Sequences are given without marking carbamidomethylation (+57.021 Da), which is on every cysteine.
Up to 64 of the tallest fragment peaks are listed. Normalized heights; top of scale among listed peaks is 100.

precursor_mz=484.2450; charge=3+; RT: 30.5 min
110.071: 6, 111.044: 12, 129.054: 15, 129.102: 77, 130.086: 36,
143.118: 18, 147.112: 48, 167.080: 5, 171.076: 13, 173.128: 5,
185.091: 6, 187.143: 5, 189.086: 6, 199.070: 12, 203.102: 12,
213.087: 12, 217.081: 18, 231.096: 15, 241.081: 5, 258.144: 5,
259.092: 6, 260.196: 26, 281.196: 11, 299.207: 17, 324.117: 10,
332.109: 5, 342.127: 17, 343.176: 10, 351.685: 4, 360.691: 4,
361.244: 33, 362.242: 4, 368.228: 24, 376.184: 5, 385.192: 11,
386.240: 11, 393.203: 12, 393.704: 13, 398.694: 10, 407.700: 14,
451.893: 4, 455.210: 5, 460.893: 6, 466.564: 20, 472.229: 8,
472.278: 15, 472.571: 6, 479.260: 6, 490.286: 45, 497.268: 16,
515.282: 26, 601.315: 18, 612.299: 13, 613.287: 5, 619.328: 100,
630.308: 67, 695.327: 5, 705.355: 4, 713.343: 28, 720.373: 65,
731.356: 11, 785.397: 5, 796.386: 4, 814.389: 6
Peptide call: KGLSEDTTEETLK (confidence 0.99)
Modified residues: none
Chemical formula: C60H103N15O26
Monoisotopic mass: 1449.7199 Da
Precursor error: -4.6 ppm
Matched intensity: 77%
Observed mass: 1449.713 Da
Residues the ladder does not order: K1-L3
Ions assigned: [(619.328, "y5"), (129.102, "y1-H2O"), (630.308, "b6"), (720.373, "y6"), (147.112, "y1"), (490.286, "y4"), (130.086, "y1-NH3"), (361.244, "y3"), (713.343, "b7-H2O"), (260.196, "y2"), (515.282, "b5"), (368.228, "b4-H2O"), (217.081, "SE internal"), (601.315, "y5-H2O"), (299.207, "b3"), (497.268, "b5-H2O"), (472.278, "y4-H2O"), (231.096, "TE internal"), (407.700, "b8-H2O^2"), (612.299, "b6-H2O"), (203.102, "TT internal"), (213.087, "TE-H2O internal"), (199.070, "SE-H2O internal"), (281.196, "b3-H2O"), (731.356, "b7"), (386.240, "b4"), (189.086, "SE-CO internal"), (259.092, "EE internal"), (185.091, "TT-H2O internal"), (814.389, "b8-H2O"), (613.287, "b6-NH3"), (241.081, "EE-H2O internal"), (332.109, "SED internal"), (258.144, "b5^2"), (360.691, "y6^2"), (351.685, "y6-H2O^2")]

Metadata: The specimen is from Homo sapiens. Fragmentation = HCD.